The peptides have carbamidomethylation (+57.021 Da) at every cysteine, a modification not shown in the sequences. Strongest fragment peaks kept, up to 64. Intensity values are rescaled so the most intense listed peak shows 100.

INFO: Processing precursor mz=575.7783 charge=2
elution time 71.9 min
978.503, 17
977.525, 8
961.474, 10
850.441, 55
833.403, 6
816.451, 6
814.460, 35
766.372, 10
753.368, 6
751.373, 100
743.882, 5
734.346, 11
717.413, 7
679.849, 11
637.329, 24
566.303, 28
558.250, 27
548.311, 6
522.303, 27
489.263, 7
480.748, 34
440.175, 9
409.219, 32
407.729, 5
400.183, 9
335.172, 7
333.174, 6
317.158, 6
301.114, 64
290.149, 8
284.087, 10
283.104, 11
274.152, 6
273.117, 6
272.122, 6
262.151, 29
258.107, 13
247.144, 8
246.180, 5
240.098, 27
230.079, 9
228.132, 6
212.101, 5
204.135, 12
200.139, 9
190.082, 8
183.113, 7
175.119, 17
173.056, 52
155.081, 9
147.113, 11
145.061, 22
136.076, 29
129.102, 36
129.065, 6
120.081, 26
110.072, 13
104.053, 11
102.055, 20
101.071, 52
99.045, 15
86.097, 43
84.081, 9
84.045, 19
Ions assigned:
| m/z | ion |
|---|---|
| 175.119 | y1+ +R |
| 262.151 | y2+ +S |
| 409.219 | y3+ +F |
| 522.303 | y4+ +L |
| 637.329 | y5+ +D |
| 751.373 | y6+ +N |
| 850.441 | y7+ +V |
| 978.503 | y8+ +Q |
| 173.056 | b1+ +[Carbamyl]-E |
| 301.114 | b2+ +Q |
| 400.183 | b3+ +V |
| 734.346 | y6-NH3+ |
| 961.474 | y8-NH3+ |
| 480.748 | y8-H2O++ |
| 283.104 | b2-H2O+ |
| 284.087 | b2-NH3+ |
| 145.061 | a1+ |
| 273.117 | a2+ |
| 200.139 | internal-QV-CO |
| 228.132 | internal-QV |
| 84.045 | imm(E-H2O) |
| 86.097 | imm(L/I) |
| 101.071 | imm(Q) |
| 102.055 | imm(E) |
| 120.081 | imm(F) |
Putative peptide: [Carbamyl]-EQVNDLFSR
Match confidence: high
Monoisotopic mass: 1149.5415 Da; Share of listed intensity explained: 61%; Backbone bonds with an ion: 8 of 8; Measured neutral mass: 1149.542 Da

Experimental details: The sample originates from Homo sapiens. Conditions of this sample: strain: U2OS; treatment: untreated; time: 0 h; extract: His10-SUMO-2 conjugate purification (denaturing). The proteins underwent trypsin digestion. Fragmentation used: HCD.